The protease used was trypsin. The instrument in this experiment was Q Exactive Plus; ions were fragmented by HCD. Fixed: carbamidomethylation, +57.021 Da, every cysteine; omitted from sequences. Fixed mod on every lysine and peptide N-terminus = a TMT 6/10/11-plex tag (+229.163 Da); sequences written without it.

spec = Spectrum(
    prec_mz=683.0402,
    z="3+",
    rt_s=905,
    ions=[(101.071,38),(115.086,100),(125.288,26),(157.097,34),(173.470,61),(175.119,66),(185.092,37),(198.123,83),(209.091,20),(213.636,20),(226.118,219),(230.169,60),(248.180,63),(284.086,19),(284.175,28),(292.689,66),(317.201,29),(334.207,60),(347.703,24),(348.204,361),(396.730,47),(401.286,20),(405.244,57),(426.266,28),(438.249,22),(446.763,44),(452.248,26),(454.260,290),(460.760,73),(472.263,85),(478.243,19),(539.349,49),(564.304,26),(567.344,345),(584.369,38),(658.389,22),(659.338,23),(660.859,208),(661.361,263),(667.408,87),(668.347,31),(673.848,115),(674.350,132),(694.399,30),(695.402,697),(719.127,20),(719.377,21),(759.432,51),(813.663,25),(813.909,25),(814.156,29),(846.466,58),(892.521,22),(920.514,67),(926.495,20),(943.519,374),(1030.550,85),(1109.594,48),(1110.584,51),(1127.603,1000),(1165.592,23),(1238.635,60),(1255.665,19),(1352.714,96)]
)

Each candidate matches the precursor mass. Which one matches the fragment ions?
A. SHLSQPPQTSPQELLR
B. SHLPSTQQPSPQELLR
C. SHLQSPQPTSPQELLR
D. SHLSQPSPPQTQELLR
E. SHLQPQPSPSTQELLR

The peptide is SHLQPQPSPSTQELLR (E). The b and y ions that match come to 9 for A, 7 for B, 12 for C, 8 for D and 21 for E.

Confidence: 99%
What each peak is: 175.119 = y1 | 401.286 = y3 | 658.389 = y5 | 759.432 = y6 | 846.466 = y7 | 943.519 = y8 | 472.263 = y8^2 | 1030.550 = y9 | 1127.603 = y10 | 564.304 = y10^2 | 1255.665 = y11 | 1352.714 = y12 | 317.201 = b1 | 454.260 = b2 | 567.344 = b3 | 284.175 = b3^2 | 695.402 = b4 | 348.204 = b4^2 | 396.730 = b5^2 | 920.514 = b6 | 460.760 = b6^2 | 926.495 = y8-NH3 | 1109.594 = y10-H2O | 1110.584 = y10-NH3 | 1238.635 = y11-NH3 | 668.347 = y12-NH3^2 | 452.248 = b6-NH3^2 | 426.266 = a2 | 539.349 = a3 | 667.408 = a4 | 892.521 = a6 | 157.097 = internal PS-CO | 185.092 = internal PS | 198.123 = internal QP-CO | 226.118 = internal QP | 101.071 = Imm-Q | 230.169 = cleaved tag